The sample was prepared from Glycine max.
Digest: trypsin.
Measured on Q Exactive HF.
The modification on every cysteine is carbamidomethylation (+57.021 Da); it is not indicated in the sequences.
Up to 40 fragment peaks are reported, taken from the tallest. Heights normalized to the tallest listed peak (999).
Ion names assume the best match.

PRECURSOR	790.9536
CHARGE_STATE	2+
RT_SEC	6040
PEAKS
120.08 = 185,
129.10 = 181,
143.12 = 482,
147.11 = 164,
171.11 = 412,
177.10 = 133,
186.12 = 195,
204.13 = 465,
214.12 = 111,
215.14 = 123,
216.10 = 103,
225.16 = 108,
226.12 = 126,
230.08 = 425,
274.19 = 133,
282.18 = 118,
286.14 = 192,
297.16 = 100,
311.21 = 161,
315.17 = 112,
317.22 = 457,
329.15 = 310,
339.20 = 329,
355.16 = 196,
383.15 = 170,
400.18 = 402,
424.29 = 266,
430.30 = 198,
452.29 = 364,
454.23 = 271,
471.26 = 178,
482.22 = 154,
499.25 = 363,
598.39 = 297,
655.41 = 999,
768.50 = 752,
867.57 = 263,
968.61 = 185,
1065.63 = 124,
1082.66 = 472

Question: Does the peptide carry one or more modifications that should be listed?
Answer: No, none.

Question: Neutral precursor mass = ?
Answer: With 1.00728 as the proton mass, (m/z − 1.00728) × 2 = 1579.893 Da.

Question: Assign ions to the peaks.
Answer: y1 +K (147.11), y2 +G (204.13), y3 +I (317.22), y4 +L (430.30), y6 +PA (598.39), y7 +G (655.41), y8 +I (768.50), y9 +V (867.57), y10 +T (968.61), y11 +N (1082.66), b2 +AV (171.11), b3 +D (286.14), b4 +N (400.18), b5 +V (499.25), y1-H2O (129.10), y2-H2O (186.12), y11-NH3 (1065.63), b4-NH3 (383.15), b5-NH3 (482.22), a2 (143.12), a5 (471.26), int NV (214.12), int NT (216.10), int GPA (226.12), int DN (230.08), int PAL (282.18), int VNT-H2O (297.16), int VNT (315.17), int VDN (329.15), int IGPA (339.20), int PALIG (452.29)

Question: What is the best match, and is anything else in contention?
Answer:
1) AVDNVNTVIGPALIGK [99%]

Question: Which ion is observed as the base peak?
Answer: m/z 655.41 is assigned as y7, that is, the last 7 residues (GPALIGK), charge 1+.

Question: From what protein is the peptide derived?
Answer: phosphopyruvate hydratase (LOC547752, I1NAI7), residues 66 to 81; number of other genes with the same peptide: 1.